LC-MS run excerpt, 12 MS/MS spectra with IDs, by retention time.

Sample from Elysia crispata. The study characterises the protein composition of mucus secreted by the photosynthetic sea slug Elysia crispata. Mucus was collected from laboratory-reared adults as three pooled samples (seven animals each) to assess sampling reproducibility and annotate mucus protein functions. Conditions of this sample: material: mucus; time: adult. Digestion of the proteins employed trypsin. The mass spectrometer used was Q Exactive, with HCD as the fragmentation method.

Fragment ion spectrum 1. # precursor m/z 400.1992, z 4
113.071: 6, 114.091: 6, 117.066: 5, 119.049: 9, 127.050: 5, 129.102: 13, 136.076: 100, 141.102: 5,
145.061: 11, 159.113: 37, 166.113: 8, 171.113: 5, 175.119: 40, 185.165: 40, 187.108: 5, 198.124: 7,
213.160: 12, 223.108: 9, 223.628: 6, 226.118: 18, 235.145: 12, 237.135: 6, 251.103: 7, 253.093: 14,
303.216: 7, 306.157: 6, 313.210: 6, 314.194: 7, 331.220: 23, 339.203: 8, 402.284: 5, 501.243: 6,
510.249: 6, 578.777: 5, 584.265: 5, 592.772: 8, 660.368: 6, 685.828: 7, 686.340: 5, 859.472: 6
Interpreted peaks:
175.119  y1 +R
303.216  y2 +K
402.284  y3 +V
660.368  y5 +EE
859.472  y7 +AQ
145.061  a2
Proposed sequence: DGMQLGHAQEEVKR
Est. probability: 0.90
Taxon: Elysia crispata

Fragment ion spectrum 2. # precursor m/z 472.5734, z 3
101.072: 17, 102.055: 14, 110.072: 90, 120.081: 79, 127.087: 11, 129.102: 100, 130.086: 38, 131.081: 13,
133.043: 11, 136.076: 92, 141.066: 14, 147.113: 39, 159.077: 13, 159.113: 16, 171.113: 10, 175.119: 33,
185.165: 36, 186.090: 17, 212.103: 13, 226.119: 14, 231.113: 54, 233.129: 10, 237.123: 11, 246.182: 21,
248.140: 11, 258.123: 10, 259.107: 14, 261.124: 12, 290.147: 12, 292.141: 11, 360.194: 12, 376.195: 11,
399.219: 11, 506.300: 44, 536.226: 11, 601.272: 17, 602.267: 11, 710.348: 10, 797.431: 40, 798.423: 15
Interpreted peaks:
147.113  y1 +K
246.182  y2 +V
506.300  y4 +PY
797.431  y7 +PGH
399.219  y7^2
129.102  y1-H2O
130.086  y1-NH3
258.123  b2-H2O
259.107  b2-NH3
601.272  b6-H2O
602.267  b6-NH3
101.072  a1
248.140  a2
131.081  GT-CO internal
141.066  GT-H2O internal
159.077  GT internal
186.090  AN internal
212.103  NP internal
233.129  PY-CO internal
261.124  PY internal
292.141  PGH internal
360.194  PYV internal
110.072  immonium H
120.081  immonium F
136.076  immonium Y
Proposed sequence: QFGTANPGHPYVK
Est. probability: 0.90
Taxon: Elysia crispata

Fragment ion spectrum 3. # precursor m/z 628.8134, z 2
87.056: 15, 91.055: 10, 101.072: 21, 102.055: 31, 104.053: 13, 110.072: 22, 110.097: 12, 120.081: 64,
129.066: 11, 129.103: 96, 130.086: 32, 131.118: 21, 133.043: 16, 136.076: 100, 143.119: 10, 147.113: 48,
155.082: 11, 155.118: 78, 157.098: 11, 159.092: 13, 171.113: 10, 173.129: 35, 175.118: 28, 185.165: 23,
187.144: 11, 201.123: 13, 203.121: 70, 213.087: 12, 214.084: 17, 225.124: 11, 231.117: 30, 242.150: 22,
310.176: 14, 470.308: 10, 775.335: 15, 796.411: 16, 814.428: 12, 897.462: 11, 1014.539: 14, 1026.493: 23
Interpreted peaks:
147.113  y1 +K
310.176  y2 +Y
796.411  y7
897.462  y8 +T
1026.493  y9 +E
231.117  b2 +VM
129.103  y1-H2O
130.086  y1-NH3
203.121  a2
87.056  immonium N
102.055  immonium E
104.053  immonium M
136.076  immonium Y
Proposed sequence: VMETTASNLYK
Est. probability: 0.99
Taxon: Elysia crispata

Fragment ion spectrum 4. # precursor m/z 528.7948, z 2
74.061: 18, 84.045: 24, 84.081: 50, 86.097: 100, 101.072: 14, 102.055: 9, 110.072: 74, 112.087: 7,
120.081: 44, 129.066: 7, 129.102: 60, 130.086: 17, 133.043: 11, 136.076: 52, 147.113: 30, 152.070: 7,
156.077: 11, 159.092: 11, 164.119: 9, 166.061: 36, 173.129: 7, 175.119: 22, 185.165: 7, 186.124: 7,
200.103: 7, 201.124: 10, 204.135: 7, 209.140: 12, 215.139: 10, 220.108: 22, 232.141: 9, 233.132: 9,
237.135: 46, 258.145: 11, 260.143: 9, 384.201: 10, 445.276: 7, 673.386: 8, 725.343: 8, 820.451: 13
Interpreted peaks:
147.113  y1 +K
445.276  y4 +AQV
673.386  y6 +LD
820.451  y7 +F
237.135  b2 +VH
384.201  b3 +F
129.102  y1-H2O
130.086  y1-NH3
209.140  a2
200.103  AQ internal
84.045  immonium Q-NH3
84.081  immonium K-NH3
86.097  immonium L/I
101.072  immonium Q
110.072  immonium H
120.081  immonium F
Proposed sequence: VHFLDAQVK
Est. probability: 0.99
Taxon: Elysia crispata

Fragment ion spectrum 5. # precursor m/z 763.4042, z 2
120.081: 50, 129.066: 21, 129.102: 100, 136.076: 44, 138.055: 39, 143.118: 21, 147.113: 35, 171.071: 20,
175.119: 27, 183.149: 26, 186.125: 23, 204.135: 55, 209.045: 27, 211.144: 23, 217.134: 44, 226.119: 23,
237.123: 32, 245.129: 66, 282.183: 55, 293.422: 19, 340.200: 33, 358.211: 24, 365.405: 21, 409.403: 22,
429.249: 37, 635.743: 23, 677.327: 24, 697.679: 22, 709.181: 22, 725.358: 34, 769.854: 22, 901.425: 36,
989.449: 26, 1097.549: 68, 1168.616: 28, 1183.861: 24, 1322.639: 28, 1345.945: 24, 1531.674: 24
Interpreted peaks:
147.113  y1 +K
204.135  y2 +G
901.425  y9
1097.549  y11 +PV
1168.616  y12 +A
245.129  b2 +FP
358.211  b3 +I
429.249  b4 +A
129.102  y1-H2O
186.125  y2-H2O
340.200  b3-H2O
217.134  a2
282.183  PIA internal
120.081  immonium F
Proposed sequence: FPIAPVHSEGSTVGK
Est. probability: 0.90
Taxon: Elysia crispata

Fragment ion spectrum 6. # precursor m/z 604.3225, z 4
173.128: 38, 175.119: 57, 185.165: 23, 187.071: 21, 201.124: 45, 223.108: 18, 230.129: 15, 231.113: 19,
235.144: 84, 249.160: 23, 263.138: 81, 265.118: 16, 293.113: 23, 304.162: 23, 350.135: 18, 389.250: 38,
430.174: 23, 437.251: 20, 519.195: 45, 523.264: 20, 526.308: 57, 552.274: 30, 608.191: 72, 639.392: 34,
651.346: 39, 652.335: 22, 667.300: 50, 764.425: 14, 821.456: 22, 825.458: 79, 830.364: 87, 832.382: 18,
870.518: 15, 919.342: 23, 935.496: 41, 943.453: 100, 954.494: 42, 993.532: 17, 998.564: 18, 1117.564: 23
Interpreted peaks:
175.119  y1 +R
389.250  y3 +TL
526.308  y4 +H
639.392  y5 +L
825.458  y7 +GE
954.494  y8 +E
1117.564  y9 +Y
998.564  b9
350.135  GEY internal
Proposed sequence: KKIESLGNQIGEYEGELHTLR
Est. probability: 0.90
Taxon: Elysia crispata

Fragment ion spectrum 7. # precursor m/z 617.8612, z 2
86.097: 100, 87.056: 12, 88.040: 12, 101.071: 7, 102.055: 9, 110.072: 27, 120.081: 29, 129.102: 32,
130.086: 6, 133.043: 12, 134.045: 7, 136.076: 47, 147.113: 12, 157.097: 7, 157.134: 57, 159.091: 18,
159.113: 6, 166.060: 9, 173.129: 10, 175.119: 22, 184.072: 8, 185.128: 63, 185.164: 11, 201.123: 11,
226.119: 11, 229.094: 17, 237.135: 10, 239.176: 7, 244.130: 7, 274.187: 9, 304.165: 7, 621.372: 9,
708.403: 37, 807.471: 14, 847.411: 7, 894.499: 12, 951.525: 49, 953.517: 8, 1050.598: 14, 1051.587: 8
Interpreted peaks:
175.119  y1 +R
708.403  y5
951.525  y7 +DK
1050.598  y8 +V
185.128  b2 +AL
157.134  a2
244.130  DK internal
86.097  immonium L/I
88.040  immonium D
102.055  immonium E
136.076  immonium Y
Proposed sequence: ALVDKLYEKR
Est. probability: 0.90
Taxon: Elysia crispata

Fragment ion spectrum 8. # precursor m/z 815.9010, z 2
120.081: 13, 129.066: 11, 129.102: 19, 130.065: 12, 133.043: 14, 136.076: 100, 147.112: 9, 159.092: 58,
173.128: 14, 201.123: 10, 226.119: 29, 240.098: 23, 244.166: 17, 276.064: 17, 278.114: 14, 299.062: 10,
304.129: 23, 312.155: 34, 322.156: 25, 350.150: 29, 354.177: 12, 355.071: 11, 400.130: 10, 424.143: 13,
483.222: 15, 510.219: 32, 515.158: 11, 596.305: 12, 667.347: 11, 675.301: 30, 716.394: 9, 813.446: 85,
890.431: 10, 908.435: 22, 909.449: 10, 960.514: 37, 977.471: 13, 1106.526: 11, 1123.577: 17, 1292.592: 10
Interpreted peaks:
147.112  y1 +K
716.394  y7
813.446  y8 +P
960.514  y9 +F
1123.577  y10 +Y
129.102  y1-H2O
201.123  y2-NH3
304.129  b3-H2O
129.066  GA internal
226.119  PGA internal
322.156  YW-CO internal
350.150  YW internal
354.177  PGAQ internal
483.222  PGAQE internal
596.305  PGAQEL internal
120.081  immonium F
136.076  immonium Y
159.092  immonium W
Proposed sequence: GTYWYFPGAQELAK
Est. probability: 0.90
Taxon: Elysia crispata

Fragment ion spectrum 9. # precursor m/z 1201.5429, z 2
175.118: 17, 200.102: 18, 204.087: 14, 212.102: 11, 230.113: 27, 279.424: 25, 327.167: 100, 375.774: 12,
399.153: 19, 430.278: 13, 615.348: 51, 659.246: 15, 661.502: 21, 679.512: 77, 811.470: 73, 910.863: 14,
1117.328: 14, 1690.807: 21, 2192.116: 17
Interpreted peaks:
175.118  y1 +R
615.348  y5
811.470  y7 +PV
1690.807  y14
200.102  b2 +AQ
399.153  PDAD internal
Proposed sequence: AQNPDADMEVEEFDPVPELTR
Est. probability: 0.90
Taxon: Elysia crispata

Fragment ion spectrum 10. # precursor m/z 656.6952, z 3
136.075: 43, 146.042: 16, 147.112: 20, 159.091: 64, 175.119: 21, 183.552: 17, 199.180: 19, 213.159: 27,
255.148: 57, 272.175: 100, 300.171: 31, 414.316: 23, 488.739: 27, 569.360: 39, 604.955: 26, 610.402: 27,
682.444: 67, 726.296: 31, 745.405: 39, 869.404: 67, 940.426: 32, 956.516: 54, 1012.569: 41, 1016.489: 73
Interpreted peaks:
147.112  y1 +K
745.405  y7
1012.569  y10 +PGL
569.360  b4
682.444  b5 +L
956.516  b7 +C(cam)N
159.091  immonium W
Proposed sequence: RWLLLC(cam)NPGLADVIAEK
Est. probability: 0.90
Taxon: Elysia crispata

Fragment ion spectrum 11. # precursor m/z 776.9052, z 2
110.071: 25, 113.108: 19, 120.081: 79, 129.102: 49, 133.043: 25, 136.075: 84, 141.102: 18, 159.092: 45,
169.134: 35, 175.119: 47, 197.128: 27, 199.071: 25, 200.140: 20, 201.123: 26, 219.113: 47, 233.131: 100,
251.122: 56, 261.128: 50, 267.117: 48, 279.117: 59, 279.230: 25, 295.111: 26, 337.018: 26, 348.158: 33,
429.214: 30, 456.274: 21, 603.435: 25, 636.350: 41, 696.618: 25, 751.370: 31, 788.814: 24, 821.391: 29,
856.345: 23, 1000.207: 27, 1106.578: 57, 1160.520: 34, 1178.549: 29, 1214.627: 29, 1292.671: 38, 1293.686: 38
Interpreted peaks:
175.119  y1 +R
636.350  y5
751.370  y6 +D
1106.578  y9 +LEL
1292.671  y11 +SV
261.128  b2 +M(ox)I
348.158  b3 +S
197.128  b2-CH4SO
429.214  b4-H2O
233.131  a2
120.081  immonium F
1293.686  y11 iso1
Proposed sequence: M(ox)ISVLELDSNLFR
Est. probability: 0.99
Taxon: Elysia crispata

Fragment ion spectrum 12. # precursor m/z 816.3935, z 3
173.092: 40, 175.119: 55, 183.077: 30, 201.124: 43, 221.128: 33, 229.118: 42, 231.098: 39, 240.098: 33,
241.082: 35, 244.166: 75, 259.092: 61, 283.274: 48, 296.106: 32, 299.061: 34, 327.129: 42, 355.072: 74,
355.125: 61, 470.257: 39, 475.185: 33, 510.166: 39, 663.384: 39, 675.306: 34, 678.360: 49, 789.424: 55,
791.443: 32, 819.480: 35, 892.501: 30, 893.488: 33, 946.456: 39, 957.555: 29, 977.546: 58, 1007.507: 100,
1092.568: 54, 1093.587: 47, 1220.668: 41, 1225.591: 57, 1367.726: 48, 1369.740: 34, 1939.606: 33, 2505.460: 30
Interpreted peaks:
175.119  y1 +R
663.384  y5
819.480  y7 +GV
977.546  y9 +GT
1092.568  y10 +D
1220.668  y11 +K
1367.726  y12 +F
183.077  b2-H2O
240.098  b3-H2O
355.125  b4-H2O
173.092  a2
510.166  C(cam)YAD internal
Proposed sequence: EAGDVC(cam)YADVFKDGTGVVEFLR
Est. probability: 0.90
Taxon: Elysia crispata